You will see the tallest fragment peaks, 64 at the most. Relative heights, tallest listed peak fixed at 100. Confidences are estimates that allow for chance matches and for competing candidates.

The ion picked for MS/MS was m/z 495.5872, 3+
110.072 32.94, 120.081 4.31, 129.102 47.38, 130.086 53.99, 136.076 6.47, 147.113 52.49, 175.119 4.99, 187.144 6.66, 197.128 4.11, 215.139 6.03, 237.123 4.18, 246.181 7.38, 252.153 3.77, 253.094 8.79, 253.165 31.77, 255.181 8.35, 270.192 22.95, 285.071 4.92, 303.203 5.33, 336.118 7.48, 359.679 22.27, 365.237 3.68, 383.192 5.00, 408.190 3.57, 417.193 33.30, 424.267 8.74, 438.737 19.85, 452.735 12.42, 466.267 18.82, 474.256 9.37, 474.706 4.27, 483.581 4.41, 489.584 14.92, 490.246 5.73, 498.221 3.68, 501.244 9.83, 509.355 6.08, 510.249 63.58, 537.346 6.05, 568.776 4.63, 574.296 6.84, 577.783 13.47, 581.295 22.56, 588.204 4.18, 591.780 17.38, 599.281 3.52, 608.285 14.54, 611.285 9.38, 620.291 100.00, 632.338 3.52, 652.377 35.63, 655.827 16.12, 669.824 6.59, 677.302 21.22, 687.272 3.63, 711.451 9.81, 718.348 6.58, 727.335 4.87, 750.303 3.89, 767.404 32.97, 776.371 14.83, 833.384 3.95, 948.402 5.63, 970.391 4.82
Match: LRPGIDDHDYGVK [99%]
Calculated monoisotopic mass: 1483.7419 Da | Precursor mass error: -1.5 ppm | From protein: Translation initiation factor IF-3 (infC, A0A3G8M4L9) | Residues: 97-109 | Observed mass: 1483.740 Da
What each peak is: 110.072 = imm. H; 129.102 = y1-H2O; 130.086 = y1-NH3; 136.076 = imm. Y; 147.113 = y1; 175.119 = b3-H2O++; 246.181 = y2; 253.094 = int. DH; 253.165 = b2-NH3; 270.192 = b2; 303.203 = y3; 336.118 = int. DYG; 359.679 = y6++; 383.192 = int. PGID; 408.190 = y7-H2O++; 417.193 = y7++; 424.267 = b4; 452.735 = b8++; 466.267 = y4; 474.706 = y8++; 489.584 = prec-H2O+++; 498.221 = int. PGIDD; 501.244 = b9-H2O++; 509.355 = a5; 510.249 = b9++; 537.346 = b5; 581.295 = y5; 591.780 = b10++; 599.281 = y11-H2O++; 608.285 = y11++; 611.285 = b11-H2O++; 620.291 = b11++; 652.377 = b6; 669.824 = b12++; 718.348 = y6; 767.404 = b7; 833.384 = y7; 948.402 = y8

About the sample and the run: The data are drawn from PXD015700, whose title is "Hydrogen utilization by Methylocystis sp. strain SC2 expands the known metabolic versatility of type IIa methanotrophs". The sample material stems from Methylocystis hydrogenophila. Recorded for this sample: strain: SC2; material: cells. Proteins were proteolysed with trypsin. Mass spectrometer: Q Exactive.